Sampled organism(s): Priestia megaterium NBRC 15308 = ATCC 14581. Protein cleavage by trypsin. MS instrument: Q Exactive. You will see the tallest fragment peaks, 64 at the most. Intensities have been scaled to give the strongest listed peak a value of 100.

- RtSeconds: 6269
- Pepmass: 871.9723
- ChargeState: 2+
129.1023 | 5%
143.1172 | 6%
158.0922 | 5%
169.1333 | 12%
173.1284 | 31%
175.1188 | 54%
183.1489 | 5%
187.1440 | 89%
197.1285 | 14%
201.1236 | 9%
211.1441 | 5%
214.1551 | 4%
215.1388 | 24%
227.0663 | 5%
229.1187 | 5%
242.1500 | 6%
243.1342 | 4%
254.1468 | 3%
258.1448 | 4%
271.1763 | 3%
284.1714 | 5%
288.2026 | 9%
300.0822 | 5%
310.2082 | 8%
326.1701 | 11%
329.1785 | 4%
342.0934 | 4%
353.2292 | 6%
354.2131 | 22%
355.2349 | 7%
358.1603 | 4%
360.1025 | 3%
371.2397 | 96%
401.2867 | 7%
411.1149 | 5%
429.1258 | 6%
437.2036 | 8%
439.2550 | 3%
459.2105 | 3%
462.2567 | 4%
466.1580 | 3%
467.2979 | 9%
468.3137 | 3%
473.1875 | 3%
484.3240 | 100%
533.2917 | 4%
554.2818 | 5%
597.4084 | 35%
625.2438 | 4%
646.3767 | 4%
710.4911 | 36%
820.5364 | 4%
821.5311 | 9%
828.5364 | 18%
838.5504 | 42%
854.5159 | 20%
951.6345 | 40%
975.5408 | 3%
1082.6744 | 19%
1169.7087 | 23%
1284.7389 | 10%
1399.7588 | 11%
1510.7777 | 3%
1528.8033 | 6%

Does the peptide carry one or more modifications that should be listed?
The answer is no.

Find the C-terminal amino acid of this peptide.
R (arginine).

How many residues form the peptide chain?
Number of residues: 15.

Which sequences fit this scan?
#1 TLEDDSMLQLILPVR (confidence 99%)

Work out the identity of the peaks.
484.3240 -> y4 | 371.2397 -> y3 | 187.1440 -> a2 | 175.1188 -> y1 | 838.5504 -> y7 | 951.6345 -> y8 | 710.4911 -> y6 | 597.4084 -> y5 | 215.1388 -> b2 | 1169.7087 -> y10 | 354.2131 -> y3-NH3 | 1082.6744 -> y9 | 197.1285 -> b2-H2O | 1399.7588 -> y12 | 326.1701 -> b3-H2O | 1284.7389 -> y11 | 821.5311 -> y7-NH3 | 467.2979 -> y4-NH3 | 355.2349 -> LQL internal | 242.1500 -> LQ internal | 1528.8033 -> y13 | 353.2292 -> y3-H2O | 211.1441 -> LP internal | 183.1489 -> LP-CO internal | 158.0922 -> y1-NH3 | 342.0934 -> EDD-H2O internal | 243.1342 -> LE internal | 214.1551 -> LQ-CO internal | 358.1603 -> LED internal | 473.1875 -> LEDD internal | 459.2105 -> b4 | 360.1025 -> EDD internal
Probable second peptide in the scan: TVQPLDIDTILASVEK (2+), giving 201.1236 -> b2 | 462.2567 -> y4 | 533.2917 -> y5 | 646.3767 -> y6 | 975.5408 -> y9